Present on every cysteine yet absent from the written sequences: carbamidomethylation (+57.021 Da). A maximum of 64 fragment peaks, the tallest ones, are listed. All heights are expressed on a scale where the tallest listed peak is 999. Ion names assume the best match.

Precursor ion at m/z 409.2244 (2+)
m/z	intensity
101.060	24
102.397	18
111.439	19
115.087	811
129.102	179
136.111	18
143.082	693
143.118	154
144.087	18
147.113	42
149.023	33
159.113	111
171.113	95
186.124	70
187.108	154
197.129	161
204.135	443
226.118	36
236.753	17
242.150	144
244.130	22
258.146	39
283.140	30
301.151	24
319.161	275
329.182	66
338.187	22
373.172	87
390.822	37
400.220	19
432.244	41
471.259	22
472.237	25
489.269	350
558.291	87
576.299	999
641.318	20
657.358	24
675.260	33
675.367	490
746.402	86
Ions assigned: y1 147.113; y4 432.244; y5 489.269; y6 576.299; y7 675.367; y7^2 338.187; y8 746.402; b2 143.082; b3 242.150; b4 329.182; y1-18 129.102; y5-18 471.259; y5-17 472.237; y6-18 558.291; y7-18 657.358; a2 115.087; precursor-18^2 400.220; internal AV-28 143.118; internal VS-28 159.113; internal AV 171.113; internal VS 187.108; internal VSG-18 226.118; internal VSG 244.130; internal AVS 258.146; b2 M+1 144.087
Match: AAVSGDVAK (55%); or AASVGDVAK (20%); or anything else (25%)
The order of two neighbouring residues is in doubt.
Observed mass: 816.434 Da

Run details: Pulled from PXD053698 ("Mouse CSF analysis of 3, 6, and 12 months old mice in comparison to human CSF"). Species listed for the study: Homo sapiens and Mus musculus. Conditions of this sample: material: cerebrospinal fluid. Proteins were proteolysed with trypsin. MS/MS on Q Exactive, fragmentation by HCD.